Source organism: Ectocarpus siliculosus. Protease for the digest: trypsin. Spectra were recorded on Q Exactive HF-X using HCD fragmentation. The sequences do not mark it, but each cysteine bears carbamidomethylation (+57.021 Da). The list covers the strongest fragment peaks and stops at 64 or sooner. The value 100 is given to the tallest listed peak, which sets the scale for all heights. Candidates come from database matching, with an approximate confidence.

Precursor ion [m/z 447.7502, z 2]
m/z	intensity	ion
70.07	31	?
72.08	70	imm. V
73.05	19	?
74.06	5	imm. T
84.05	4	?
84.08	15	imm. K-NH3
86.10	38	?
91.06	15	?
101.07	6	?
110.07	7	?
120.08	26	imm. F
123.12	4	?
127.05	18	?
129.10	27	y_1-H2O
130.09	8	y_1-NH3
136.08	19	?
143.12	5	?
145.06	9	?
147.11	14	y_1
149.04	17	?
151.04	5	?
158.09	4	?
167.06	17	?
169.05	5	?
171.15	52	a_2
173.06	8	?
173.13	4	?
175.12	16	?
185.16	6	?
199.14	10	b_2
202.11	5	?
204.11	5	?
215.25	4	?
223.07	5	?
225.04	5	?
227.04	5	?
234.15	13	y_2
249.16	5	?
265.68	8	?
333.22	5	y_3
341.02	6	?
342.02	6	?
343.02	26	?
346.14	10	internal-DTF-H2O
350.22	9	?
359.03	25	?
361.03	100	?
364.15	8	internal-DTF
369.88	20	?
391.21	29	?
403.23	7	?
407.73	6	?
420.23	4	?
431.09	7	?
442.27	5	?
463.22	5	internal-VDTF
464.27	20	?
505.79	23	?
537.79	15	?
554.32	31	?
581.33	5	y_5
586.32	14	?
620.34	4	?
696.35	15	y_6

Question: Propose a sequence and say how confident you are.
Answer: VVDTFVSK
Posterior probability: 99%
Runners-up: nothing close

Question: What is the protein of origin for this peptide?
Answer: Alkylhydroperoxidase (Esi_0003_0065, D7FVW0), residues 206 to 213.

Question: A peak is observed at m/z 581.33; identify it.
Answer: Ion y_5 is the peak at m/z 581.33: the last 5 residues (TFVSK), charge 1+.